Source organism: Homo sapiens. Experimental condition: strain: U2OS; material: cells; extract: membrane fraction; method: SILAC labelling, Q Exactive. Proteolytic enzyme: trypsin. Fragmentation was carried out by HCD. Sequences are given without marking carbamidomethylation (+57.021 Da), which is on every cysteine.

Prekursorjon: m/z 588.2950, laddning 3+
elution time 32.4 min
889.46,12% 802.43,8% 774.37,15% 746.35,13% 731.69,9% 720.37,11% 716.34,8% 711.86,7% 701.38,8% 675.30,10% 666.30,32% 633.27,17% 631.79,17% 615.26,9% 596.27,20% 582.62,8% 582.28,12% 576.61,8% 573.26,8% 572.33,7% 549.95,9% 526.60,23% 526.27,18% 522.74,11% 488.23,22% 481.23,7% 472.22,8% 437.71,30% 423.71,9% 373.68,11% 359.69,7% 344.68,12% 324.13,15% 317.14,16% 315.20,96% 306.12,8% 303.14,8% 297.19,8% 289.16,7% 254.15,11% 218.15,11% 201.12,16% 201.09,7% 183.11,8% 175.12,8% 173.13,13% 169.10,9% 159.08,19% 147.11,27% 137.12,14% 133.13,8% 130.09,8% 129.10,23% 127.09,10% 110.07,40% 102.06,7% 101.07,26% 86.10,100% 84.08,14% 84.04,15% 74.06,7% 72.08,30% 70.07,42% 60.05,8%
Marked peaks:
* 147.11 = y1 +K
* 74.06 = y1(2+)
* 218.15 = y2 +A
* 315.20 = y3 +P
* 701.38 = y7
* 802.43 = y8 +T
* 889.46 = y9 +S
* 720.37 = y14(2+)
* 526.27 = y15(3+) +H
* 549.95 = y16(3+) +A
* 324.13 = b3 +DAH
* 633.27 = b6 +ATH
* 317.14 = b6(2+)
* 746.35 = b7 +L
* 373.68 = b7(2+)
* 437.71 = b8(2+) +Q
* 481.23 = b9(2+) +S
* 596.27 = b11(2+) +TE
* 631.79 = b12(2+) +A
* 675.30 = b13(2+) +S
* 129.10 = y1-H2O
* 130.09 = y1-NH3
* 201.12 = y2-NH3
* 297.19 = y3-H2O
* 711.86 = y14-NH3(2+)
* 306.12 = b3-H2O
* 615.26 = b6-H2O
* 472.22 = b9-H2O(2+)
* 522.74 = b10-H2O(2+)
* 666.30 = b13-H2O(2+)
* 159.08 = a2
* 582.62 = prec-NH3(3+)
* 169.10 = internal PA
* 201.09 = internal EA
* 60.05 = Imm-S
* 70.07 = Imm-P
* 72.08 = Imm-V
* 84.04 = Imm-E-H2O
* 84.08 = Imm-K-NH3
* 86.10 = Imm-L/I
* 101.07 = Imm-Q
* 102.06 = Imm-E
* 110.07 = Imm-H
* 526.60 = y15(3+) iso1
Ranking:
1. DAHATHLQSTEASVPAK - 0.99
Molecular formula: C74H119N23O27 | Error: -0.8 ppm | Intensity explained: 81% | Measured neutral mass: 1761.863 Da